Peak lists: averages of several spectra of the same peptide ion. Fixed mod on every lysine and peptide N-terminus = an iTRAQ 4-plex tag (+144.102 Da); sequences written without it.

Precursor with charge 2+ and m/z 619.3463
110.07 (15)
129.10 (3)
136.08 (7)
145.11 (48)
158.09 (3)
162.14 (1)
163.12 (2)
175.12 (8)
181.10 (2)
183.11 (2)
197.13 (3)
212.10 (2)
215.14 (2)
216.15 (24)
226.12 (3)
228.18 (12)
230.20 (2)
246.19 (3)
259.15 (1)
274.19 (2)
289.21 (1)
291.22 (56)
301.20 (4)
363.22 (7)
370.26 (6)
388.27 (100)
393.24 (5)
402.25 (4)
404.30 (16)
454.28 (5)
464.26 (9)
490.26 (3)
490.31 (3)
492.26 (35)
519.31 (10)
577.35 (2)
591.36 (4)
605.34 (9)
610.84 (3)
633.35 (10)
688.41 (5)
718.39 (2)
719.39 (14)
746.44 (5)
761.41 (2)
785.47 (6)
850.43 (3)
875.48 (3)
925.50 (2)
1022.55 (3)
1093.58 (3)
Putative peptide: AFEINMPK
Confidence: 99%
Bonds covered: 7 of 7
Order taken from the database: none
Assigned peaks: y1 (291.22); y2 (388.27); y3 (519.31); y4 (633.35); y5 (746.44); y6 (875.48); y7 (1022.55); b1 (216.15); b2 (363.22); b3 (492.26); b4 (605.34); b5 (719.39); b6 (850.43); y1-NH3 (274.19); y2-H2O (370.26); a3 (464.26); a4 (577.35); parent-NH3++ (610.84); cleaved tag (145.11)

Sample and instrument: Organism of origin: Plasmodium falciparum. Precursor fragmentation: HCD.